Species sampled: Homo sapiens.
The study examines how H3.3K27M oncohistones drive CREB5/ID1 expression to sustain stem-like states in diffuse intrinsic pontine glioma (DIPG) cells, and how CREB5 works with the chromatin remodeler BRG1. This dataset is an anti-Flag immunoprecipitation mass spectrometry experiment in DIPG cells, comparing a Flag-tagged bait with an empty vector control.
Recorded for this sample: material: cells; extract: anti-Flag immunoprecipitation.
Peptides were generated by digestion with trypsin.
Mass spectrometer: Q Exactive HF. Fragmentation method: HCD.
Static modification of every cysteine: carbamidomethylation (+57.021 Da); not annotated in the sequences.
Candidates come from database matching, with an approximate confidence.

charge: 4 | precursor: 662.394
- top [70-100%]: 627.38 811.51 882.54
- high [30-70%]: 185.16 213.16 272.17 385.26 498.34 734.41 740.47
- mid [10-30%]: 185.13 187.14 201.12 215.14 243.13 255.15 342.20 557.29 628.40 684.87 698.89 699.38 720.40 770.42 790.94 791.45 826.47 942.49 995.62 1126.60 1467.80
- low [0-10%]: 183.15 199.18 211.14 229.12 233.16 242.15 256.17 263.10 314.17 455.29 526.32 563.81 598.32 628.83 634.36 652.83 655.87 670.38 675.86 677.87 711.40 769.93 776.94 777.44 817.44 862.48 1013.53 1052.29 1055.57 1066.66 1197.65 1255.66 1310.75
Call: LVELAGQSLLKDEALAIAALELLPR
Conf.: very strong
Also possible: none
Modifications: none; Intensity explained: 75%; Backbone bonds with an ion: 17 of 24; Protein's organism: Homo sapiens; Stretches of unproven order: L1-V2, G6-Q7, S8-D12, P24-R25
Interpreted peaks: 272.17 -> y2 +PR, 385.26 -> y3 +L, 498.34 -> y4 +L, 627.38 -> y5 +E, 740.47 -> y6 +L, 811.51 -> y7 +A, 882.54 -> y8 +A, 995.62 -> y9 +I, 1066.66 -> y10 +A, 213.16 -> b2 +LV, 342.20 -> b3 +E, 455.29 -> b4 +L, 526.32 -> b5 +A, 711.40 -> b7 +GQ, 634.36 -> b12++, 698.89 -> b13++ +E, 1467.80 -> b14 +A, 734.41 -> b14++, 790.94 -> b15++ +L, 826.47 -> b16++ +A, 255.15 -> y2-NH3, 185.16 -> a2, 183.15 -> internal LP-CO, 185.13 -> internal LA, 201.12 -> internal SL, 211.14 -> internal LP, 215.14 -> internal EL-CO, 229.12 -> internal VE, 242.15 -> internal LAG, 243.13 -> internal EL, 256.17 -> internal ALA, 314.17 -> internal ELA, 791.45 -> b15++ 13C